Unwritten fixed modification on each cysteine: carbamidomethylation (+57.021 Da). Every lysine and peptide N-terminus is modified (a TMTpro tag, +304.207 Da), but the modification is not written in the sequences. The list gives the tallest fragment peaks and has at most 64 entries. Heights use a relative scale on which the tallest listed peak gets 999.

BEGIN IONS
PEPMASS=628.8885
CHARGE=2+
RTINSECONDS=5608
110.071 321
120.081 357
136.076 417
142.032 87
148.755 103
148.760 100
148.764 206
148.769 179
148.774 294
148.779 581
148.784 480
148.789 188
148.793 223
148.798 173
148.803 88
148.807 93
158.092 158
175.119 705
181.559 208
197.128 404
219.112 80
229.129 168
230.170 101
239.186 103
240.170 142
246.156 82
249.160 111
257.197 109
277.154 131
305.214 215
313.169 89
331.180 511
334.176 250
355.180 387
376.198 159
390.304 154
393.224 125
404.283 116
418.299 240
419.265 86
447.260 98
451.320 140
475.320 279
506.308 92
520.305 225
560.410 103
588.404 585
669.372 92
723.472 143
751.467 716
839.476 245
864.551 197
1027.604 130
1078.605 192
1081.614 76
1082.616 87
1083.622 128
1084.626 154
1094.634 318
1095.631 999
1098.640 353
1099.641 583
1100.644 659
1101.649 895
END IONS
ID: LGLYIFAR
Reliability: confident
Also possible: none
PTMs: only the fixed ones
Molecular formula: C55[13C]7H98N12[15N]2O13
Precursor mass error: +0.9 ppm
Intensity explained: 34%
Protein match: RNA helicase aquarius (AQR, O60306)
Location: 1299-1306
Taxon: Homo sapiens
Precursor neutral mass: 1255.762 Da
Assigned peaks:
y1: 175.119
y2: 246.156
y3: 393.224
y4: 506.308
y5: 669.372
y7: 839.476
b1: 418.299
b2: 475.320
b3: 588.404
b4: 751.467
b5: 864.551
y1-NH3: 158.092
y2-NH3: 229.129
y3-NH3: 376.198
a1: 390.304
a3: 560.410
a4: 723.472
GLY internal: 334.176
GLYI internal: 447.260
imm F: 120.081
imm Y: 136.076
cleaved tag: 305.214

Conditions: The origin of the sample is Homo sapiens. The sample: strain: HEK293T; material: cell lysate; extract: DBIA-labelled cysteine peptides, streptavidin enrichment. The digestion used trypsin. Spectra from Orbitrap Eclipse, fragmentation method HCD.